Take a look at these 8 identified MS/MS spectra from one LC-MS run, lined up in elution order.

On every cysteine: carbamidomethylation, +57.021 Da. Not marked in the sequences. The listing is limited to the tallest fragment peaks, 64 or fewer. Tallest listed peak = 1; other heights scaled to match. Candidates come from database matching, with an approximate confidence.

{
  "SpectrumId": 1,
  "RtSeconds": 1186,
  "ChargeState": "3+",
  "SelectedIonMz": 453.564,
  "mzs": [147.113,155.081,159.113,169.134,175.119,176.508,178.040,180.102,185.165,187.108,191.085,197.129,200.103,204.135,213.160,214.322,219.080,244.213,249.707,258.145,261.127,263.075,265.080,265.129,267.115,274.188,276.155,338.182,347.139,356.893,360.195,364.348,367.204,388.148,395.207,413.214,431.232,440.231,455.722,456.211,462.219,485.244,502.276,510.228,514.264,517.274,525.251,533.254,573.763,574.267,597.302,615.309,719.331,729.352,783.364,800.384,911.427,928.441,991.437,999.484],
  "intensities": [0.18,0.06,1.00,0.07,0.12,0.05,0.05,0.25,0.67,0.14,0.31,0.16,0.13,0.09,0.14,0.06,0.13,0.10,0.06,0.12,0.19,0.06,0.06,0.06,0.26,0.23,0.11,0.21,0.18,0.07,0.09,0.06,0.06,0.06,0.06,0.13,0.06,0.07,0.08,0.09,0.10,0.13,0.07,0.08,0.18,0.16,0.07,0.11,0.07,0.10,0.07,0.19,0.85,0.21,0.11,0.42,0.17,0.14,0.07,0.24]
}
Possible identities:
* VLM(+15.99)AQANTTHEK | 99%
Ion assignments:
| m/z | ion |
|---|---|
| 147.113 | y1 |
| 185.165 | a2 |
| 213.160 | b2 |
| 258.145 | y2-H2O |
| 276.155 | y2 |
| 347.139 | int M(+15.99)AQ |
| 360.195 | b3 |
| 395.207 | y3-H2O |
| 413.214 | y3 |
| 431.232 | b4 |
| 455.722 | y8-H2O^2+ |
| 456.211 | y8-NH3^2+ |
| 514.264 | y4 |
| 573.763 | y10^2+ |
| 597.302 | y5-H2O |
| 615.309 | y5 |
| 729.352 | y6 |
| 783.364 | y7-NH3 |
| 800.384 | y7 |
| 911.427 | y8-NH3 |
| 928.441 | y8 |
| 999.484 | y9 |

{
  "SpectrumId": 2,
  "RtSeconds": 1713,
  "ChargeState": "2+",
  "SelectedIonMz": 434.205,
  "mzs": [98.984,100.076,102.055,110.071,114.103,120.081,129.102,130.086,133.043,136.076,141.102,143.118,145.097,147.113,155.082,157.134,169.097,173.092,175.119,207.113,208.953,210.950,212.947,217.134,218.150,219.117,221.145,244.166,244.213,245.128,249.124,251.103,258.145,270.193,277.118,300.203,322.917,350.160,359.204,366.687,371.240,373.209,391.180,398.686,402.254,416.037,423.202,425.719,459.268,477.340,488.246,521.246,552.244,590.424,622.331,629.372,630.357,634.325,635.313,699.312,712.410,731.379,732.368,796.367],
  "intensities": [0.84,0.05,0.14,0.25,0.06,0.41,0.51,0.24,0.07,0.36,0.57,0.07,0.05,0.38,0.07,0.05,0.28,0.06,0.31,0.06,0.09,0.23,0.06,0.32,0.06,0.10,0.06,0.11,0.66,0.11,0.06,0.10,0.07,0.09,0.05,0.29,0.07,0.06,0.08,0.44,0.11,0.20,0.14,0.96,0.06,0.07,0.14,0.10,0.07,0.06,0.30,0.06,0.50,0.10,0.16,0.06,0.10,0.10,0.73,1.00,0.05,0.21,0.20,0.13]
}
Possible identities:
* APFEM(+15.99)TR | 99%
Ion assignments:
| m/z | ion |
|---|---|
| 102.055 | imm E |
| 120.081 | imm F |
| 141.102 | a2 |
| 169.097 | b2 |
| 175.119 | y1 |
| 350.160 | y5^2+ |
| 359.204 | y3-CH4SO |
| 366.687 | y6-CH4SO^2+ |
| 398.686 | y6^2+ |
| 423.202 | y3 |
| 488.246 | y4-CH4SO |
| 552.244 | y4 |
| 635.313 | y5-CH4SO |
| 699.312 | y5 |
| 732.368 | y6-CH4SO |
| 796.367 | y6 |

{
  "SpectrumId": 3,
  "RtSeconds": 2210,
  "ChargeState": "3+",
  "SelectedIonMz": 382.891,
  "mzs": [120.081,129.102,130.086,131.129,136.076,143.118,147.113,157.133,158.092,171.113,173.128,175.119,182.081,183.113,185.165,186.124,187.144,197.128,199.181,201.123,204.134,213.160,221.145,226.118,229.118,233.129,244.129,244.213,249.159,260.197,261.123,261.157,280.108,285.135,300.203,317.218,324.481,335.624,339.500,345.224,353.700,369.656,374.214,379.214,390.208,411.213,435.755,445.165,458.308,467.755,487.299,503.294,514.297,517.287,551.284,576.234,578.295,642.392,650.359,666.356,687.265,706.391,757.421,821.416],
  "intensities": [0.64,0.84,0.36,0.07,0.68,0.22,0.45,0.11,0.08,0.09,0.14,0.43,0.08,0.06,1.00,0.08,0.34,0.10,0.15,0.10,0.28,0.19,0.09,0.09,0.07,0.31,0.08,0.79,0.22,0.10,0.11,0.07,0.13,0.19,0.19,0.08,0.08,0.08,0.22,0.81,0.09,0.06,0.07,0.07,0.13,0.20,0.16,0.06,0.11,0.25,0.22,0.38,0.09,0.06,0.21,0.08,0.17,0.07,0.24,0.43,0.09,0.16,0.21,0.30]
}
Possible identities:
* IVLDKNM(+15.99)IGK | 99%
Ion assignments:
| m/z | ion |
|---|---|
| 129.102 | y1-H2O |
| 130.086 | y1-NH3 |
| 147.113 | y1 |
| 185.165 | a2 |
| 186.124 | y2-H2O |
| 204.134 | y2 |
| 213.160 | b2 |
| 317.218 | y3 |
| 353.700 | y6^2+ |
| 379.214 | y7-CH4SO^2+ |
| 411.213 | y7^2+ |
| 435.755 | y8-CH4SO^2+ |
| 467.755 | y8^2+ |
| 514.297 | y5-CH4SO |
| 517.287 | y9^2+ |
| 578.295 | y5 |
| 642.392 | y6-CH4SO |
| 706.391 | y6 |
| 757.421 | y7-CH4SO |
| 821.416 | y7 |

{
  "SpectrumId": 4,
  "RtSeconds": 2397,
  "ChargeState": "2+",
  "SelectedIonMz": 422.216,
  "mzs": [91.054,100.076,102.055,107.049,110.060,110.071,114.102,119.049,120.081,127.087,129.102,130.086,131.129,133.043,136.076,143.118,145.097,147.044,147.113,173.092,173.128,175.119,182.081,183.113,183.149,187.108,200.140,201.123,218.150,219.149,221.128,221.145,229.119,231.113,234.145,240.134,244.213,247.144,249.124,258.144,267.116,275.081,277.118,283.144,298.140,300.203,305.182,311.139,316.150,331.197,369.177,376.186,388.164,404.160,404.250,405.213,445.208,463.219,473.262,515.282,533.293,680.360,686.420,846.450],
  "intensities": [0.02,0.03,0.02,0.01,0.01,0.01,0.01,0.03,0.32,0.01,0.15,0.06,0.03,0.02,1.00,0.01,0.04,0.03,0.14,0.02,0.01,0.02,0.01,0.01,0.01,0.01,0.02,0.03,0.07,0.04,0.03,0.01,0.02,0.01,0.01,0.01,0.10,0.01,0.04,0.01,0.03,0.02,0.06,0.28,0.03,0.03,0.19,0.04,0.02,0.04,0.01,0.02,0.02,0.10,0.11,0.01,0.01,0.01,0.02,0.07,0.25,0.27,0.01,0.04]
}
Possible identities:
* YFEVSAK | 99%
Ion assignments:
| m/z | ion |
|---|---|
| 102.055 | imm E |
| 120.081 | imm F |
| 129.102 | y1-H2O |
| 130.086 | y1-NH3 |
| 136.076 | imm Y |
| 147.113 | y1 |
| 187.108 | int VS |
| 200.140 | y2-H2O |
| 201.123 | y2-NH3 |
| 218.150 | y2 |
| 229.119 | int EV |
| 249.124 | int FE-CO |
| 258.144 | y5-H2O^2+ |
| 277.118 | int FE |
| 283.144 | a2 |
| 298.140 | int EVS-H2O |
| 305.182 | y3 |
| 311.139 | b2 |
| 316.150 | int EVS |
| 376.186 | int FEV |
| 404.250 | y4 |
| 463.219 | int FEVS |
| 515.282 | y5-H2O |
| 533.293 | y5 |
| 680.360 | y6 |

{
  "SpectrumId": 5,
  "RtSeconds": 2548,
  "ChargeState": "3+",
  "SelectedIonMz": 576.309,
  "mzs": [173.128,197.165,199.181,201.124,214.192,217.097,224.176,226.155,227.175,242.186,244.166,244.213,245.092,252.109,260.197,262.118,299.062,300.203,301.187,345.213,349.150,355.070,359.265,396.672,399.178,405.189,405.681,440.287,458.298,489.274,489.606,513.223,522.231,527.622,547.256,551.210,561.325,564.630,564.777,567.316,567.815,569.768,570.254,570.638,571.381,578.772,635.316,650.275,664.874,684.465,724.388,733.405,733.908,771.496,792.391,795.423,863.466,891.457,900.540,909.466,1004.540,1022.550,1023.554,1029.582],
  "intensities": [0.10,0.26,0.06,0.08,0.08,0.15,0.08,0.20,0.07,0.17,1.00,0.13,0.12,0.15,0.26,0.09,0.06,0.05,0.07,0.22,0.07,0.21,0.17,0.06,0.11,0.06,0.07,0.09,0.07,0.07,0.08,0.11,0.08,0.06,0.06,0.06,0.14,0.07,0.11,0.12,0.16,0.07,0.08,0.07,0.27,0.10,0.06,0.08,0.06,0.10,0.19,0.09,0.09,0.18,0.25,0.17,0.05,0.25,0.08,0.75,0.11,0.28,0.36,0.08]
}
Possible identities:
* FNHNGKEESILLTPK | 99%
Ion assignments:
| m/z | ion |
|---|---|
| 226.155 | y2-H2O |
| 244.166 | y2 |
| 245.092 | b2-NH3 |
| 262.118 | b2 |
| 345.213 | y3 |
| 399.178 | b3 |
| 405.189 | b7-H2O^2+ |
| 405.681 | b7-NH3^2+ |
| 440.287 | y4-H2O |
| 458.298 | y4 |
| 489.274 | y13^3+ |
| 489.606 | y13^3+ isotope |
| 513.223 | b4 |
| 522.231 | b9^2+ |
| 569.768 | b10-H2O^2+ |
| 570.254 | b10-NH3^2+ |
| 570.638 | precursor-NH3^3+ |
| 571.381 | y5 |
| 578.772 | b10^2+ |
| 635.316 | b11^2+ |
| 664.874 | y12^2+ |
| 684.465 | y6 |
| 733.405 | y13^2+ |
| 733.908 | y13^2+ isotope |
| 771.496 | y7 |
| 900.540 | y8 |
| 1029.582 | y9 |
Likely also present: KINAYSDVLK, 2+, precursor 575.83. Ions: b2 242.186, y2 260.197, y3 359.265, y5 561.325, y6 724.388, b7 792.391, y7 795.423, b8 891.457, y8 909.466, b9 1004.540, y9 1022.550

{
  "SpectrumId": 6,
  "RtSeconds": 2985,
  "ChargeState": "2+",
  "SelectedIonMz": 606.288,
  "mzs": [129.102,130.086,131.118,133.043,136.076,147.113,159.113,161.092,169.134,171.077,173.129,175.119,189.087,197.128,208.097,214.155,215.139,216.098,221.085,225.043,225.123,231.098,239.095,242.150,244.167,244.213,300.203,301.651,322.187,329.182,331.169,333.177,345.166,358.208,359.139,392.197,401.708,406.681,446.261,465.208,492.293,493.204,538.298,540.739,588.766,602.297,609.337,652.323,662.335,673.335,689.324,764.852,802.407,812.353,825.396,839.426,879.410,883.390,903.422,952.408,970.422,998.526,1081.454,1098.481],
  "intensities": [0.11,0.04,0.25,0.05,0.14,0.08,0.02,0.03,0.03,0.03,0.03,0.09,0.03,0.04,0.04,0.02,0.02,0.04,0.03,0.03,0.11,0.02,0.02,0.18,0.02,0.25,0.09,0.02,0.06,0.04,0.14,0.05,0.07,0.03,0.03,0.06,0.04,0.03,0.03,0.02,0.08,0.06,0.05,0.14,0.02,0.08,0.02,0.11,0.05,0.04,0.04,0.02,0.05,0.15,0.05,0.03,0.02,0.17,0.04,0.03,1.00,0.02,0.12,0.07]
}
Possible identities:
* IQSACCGLFR | 99%
Ion assignments:
| m/z | ion |
|---|---|
| 133.043 | imm C(cam) |
| 175.119 | y1 |
| 214.155 | a2 |
| 216.098 | int QS |
| 225.123 | b2-NH3 |
| 242.150 | b2 |
| 322.187 | y2 |
| 329.182 | b3 |
| 406.681 | y6^2+ |
| 492.293 | y4 |
| 540.739 | y9-H2O^2+ |
| 652.323 | y5 |
| 812.353 | y6 |
| 883.390 | y7 |
| 952.408 | y8-H2O |
| 970.422 | y8 |
| 1081.454 | y9-NH3 |
| 1098.481 | y9 |

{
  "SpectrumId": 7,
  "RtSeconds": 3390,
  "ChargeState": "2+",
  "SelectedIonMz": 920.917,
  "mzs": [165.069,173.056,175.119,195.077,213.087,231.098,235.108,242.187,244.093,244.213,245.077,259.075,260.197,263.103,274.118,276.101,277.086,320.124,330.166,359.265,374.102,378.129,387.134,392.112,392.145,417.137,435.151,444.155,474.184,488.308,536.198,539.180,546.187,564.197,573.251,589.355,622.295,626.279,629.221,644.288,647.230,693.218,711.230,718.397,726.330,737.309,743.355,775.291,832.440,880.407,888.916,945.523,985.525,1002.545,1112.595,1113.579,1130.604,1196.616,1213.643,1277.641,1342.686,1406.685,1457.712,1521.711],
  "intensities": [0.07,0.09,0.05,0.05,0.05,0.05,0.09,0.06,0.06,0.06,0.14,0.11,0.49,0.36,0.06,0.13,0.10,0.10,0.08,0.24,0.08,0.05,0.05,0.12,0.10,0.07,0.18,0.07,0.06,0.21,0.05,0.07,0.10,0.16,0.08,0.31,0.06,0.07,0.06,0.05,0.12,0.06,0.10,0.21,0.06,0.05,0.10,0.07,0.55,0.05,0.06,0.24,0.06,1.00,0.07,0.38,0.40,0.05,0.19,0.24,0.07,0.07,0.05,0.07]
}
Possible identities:
* GDFDEM(+15.99)QGLNETEVIK | 99%
Ion assignments:
| m/z | ion |
|---|---|
| 173.056 | b2 |
| 213.087 | int ET-H2O |
| 231.098 | int ET |
| 235.108 | int DF-CO |
| 242.187 | y2-H2O |
| 244.093 | int NE |
| 245.077 | int DE |
| 259.075 | int EM(+15.99)-H2O |
| 260.197 | y2 |
| 263.103 | int DF |
| 276.101 | int M(+15.99)Q |
| 277.086 | int EM(+15.99) |
| 320.124 | b3 |
| 330.166 | int TEV |
| 359.265 | y3 |
| 374.102 | int DEM(+15.99)-H2O |
| 378.129 | int DFD |
| 392.112 | int DEM(+15.99) |
| 392.145 | int FDE |
| 417.137 | b4-H2O |
| 435.151 | b4 |
| 474.184 | int NETE |
| 488.308 | y4 |
| 536.198 | a5 |
| 539.180 | int FDEM(+15.99) |
| 546.187 | b5-H2O |
| 564.197 | b5 |
| 589.355 | y5 |
| 647.230 | b6-CH4SO |
| 693.218 | b6-H2O |
| 711.230 | b6 |
| 718.397 | y6 |
| 775.291 | b7-CH4SO |
| 832.440 | y7 |
| 888.916 | precursor-CH4SO^2+ |
| 945.523 | y8 |
| 985.525 | y9-NH3 |
| 1002.545 | y9 |
| 1112.595 | y10-H2O |
| 1113.579 | y10-NH3 |
| 1130.604 | y10 |
| 1213.643 | y11-CH4SO |
| 1277.641 | y11 |
| 1342.686 | y12-CH4SO |
| 1406.685 | y12 |
| 1457.712 | y13-CH4SO |
| 1521.711 | y13 |

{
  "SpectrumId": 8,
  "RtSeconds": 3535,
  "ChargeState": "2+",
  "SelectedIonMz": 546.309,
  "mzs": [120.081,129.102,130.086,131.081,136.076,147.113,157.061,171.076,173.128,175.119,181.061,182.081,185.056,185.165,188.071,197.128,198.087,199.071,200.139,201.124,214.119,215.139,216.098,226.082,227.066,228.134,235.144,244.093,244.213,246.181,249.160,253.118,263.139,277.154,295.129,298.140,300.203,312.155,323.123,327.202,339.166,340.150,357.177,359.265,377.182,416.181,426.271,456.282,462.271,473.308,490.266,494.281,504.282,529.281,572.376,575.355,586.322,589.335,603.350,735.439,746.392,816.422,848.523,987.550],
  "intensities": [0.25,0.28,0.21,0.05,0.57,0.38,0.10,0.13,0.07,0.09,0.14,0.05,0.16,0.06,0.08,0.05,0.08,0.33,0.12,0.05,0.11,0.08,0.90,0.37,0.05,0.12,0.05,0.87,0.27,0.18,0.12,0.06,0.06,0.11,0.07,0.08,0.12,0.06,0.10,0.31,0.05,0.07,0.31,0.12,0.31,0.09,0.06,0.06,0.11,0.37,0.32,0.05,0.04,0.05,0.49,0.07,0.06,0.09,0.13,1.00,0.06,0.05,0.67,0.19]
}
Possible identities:
* NELYVNLVK | 99%
Ion assignments:
| m/z | ion |
|---|---|
| 129.102 | y1-H2O |
| 130.086 | y1-NH3 |
| 136.076 | imm Y |
| 147.113 | y1 |
| 200.139 | int NL-CO |
| 214.119 | int VN |
| 216.098 | a2 |
| 226.082 | b2-H2O |
| 227.066 | b2-NH3 |
| 228.134 | int NL |
| 235.144 | int YV-CO |
| 244.093 | b2 |
| 246.181 | y2 |
| 249.160 | int LY-CO |
| 263.139 | int YV |
| 277.154 | int LY |
| 327.202 | int VNL |
| 339.166 | b3-H2O |
| 340.150 | b3-NH3 |
| 357.177 | b3 |
| 359.265 | y3 |
| 377.182 | int YVN |
| 426.271 | int VNLV |
| 456.282 | y4-NH3 |
| 473.308 | y4 |
| 490.266 | int LYVN |
| 572.376 | y5 |
| 735.439 | y6 |
| 848.523 | y7 |

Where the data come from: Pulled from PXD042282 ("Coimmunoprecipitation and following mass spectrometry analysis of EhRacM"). The sample analysed here came from Entamoeba histolytica HM-1:IMSS. The sample: strain: HM-1:IMSS; material: trophozoites; genotype: empty vector (pEhEx-HA mock); treatment: DSP crosslinking; medium: BIS medium; extract: anti-HA co-immunoprecipitation eluate. Cleaved with trypsin. Data were collected on Orbitrap Fusion Lumos.